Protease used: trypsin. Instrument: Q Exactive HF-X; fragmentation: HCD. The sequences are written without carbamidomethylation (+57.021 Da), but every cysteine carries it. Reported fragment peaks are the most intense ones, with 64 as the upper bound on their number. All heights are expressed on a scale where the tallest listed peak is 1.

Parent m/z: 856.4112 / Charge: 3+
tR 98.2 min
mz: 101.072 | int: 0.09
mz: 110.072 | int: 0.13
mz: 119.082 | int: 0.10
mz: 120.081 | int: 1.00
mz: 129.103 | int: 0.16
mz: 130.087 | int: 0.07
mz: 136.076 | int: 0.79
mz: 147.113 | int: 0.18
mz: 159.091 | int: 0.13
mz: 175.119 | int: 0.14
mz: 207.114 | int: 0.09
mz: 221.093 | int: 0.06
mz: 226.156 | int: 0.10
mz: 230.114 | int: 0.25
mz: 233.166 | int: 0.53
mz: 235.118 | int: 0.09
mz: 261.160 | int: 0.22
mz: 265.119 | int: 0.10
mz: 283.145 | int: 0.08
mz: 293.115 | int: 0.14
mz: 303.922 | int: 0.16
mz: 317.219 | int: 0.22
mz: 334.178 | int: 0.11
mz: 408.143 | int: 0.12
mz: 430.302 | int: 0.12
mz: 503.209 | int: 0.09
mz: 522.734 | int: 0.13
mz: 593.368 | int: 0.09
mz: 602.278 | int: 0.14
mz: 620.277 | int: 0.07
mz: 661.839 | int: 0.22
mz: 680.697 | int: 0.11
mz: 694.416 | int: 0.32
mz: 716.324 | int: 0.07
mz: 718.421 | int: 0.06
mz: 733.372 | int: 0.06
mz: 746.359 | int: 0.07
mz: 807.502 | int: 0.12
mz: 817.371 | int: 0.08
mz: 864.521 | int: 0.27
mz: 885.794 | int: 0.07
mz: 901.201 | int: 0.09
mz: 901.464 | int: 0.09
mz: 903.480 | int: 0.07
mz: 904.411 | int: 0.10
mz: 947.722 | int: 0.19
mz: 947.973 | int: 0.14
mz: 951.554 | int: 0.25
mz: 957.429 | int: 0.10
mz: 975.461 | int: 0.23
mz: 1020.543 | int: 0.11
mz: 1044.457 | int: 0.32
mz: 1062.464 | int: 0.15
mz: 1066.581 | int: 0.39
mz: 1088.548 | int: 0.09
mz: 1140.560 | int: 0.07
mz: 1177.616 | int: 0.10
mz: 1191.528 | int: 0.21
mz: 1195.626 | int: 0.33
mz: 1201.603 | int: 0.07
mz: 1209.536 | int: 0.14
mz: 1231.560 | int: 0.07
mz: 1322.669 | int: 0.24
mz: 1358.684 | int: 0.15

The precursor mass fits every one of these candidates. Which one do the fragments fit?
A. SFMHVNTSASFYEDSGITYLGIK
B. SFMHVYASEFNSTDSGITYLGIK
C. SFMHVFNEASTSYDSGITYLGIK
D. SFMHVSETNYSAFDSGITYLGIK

Candidate A.

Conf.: 0.99
Interpreted peaks:
110.072: Imm-H
120.081: Imm-F
129.103: y1-H2O
130.087: y1-NH3
136.076: Imm-Y
147.113: y1
207.114: a2
265.119: TY internal
293.115: YE internal
317.219: y3
334.178: YLG internal
408.143: YED internal
430.302: y4
503.209: b4
522.734: b10-H2O²⁺
593.368: y5
602.278: b5
694.416: y6
716.324: b6
807.502: y7
817.371: b7
864.521: y8
904.411: b8
951.554: y9
957.429: b9-H2O
1044.457: b10-H2O
1062.464: b10
1066.581: y10
1177.616: y11-H2O
1191.528: b11-H2O
1195.626: y11
1209.536: b11
1358.684: y12